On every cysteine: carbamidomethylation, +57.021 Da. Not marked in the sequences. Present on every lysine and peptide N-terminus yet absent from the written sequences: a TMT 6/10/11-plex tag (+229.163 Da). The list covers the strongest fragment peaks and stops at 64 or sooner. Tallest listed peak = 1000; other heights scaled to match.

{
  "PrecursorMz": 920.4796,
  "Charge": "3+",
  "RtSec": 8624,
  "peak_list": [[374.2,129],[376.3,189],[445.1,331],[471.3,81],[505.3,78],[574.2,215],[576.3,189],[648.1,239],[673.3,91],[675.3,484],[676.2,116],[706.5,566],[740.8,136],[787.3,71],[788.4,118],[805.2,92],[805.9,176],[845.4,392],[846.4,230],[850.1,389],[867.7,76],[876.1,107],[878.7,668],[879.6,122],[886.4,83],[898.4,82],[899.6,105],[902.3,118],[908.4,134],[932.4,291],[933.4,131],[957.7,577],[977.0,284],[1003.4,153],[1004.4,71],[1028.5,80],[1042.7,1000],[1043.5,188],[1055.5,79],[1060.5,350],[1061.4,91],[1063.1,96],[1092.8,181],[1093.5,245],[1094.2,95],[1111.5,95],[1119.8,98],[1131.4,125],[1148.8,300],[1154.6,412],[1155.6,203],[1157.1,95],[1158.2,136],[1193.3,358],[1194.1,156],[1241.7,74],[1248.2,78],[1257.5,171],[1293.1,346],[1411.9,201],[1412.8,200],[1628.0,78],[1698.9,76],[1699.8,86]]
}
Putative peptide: Q(+0.98)LPTSEAVVSAVSEAGASGITEAQAR
Estimated probability: 0.75
Other possibilities: QLPTSEAVVSAVSEAGASGITEAQAR via the M+1 peak [0.10]; something else [0.15]
The 1 Da shift has two readings: isotope or deamidation.
Protein: SUN domain-containing protein 1 (SUN1, O94901) | Residues: 571-596 | Species: Homo sapiens | Observed mass: 2758.417 Da
Annotated peaks for the leading candidate: y3 = 374.2, y4 = 445.1, y5 = 574.2, y6 = 675.3, y6 isotope = 676.2, y7 = 788.4, b14-H2O^2+ = 805.9, y8 = 845.4, y8 isotope = 846.4, b15^2+ = 850.1, b16^2+ = 878.7, b6 = 886.4, y19^2+ = 902.3, y9 = 932.4, y9 isotope = 933.4, y10 = 1003.4, y10 isotope = 1004.4, a8 = 1028.5, b20^2+ = 1042.7, y11 = 1060.5, y11 isotope = 1061.4, b21^2+ = 1093.5, y12 = 1131.4, b22^2+ = 1158.2, b23^2+ = 1193.3, b24^2+ = 1257.5, b25^2+ = 1293.1, b15 = 1699.8

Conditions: Sample organism: Homo sapiens. Enzyme used for proteolysis: trypsin. Acquisition: CID on Orbitrap Fusion. Low-resolution MS/MS; allow 0.5 m/z on fragment masses.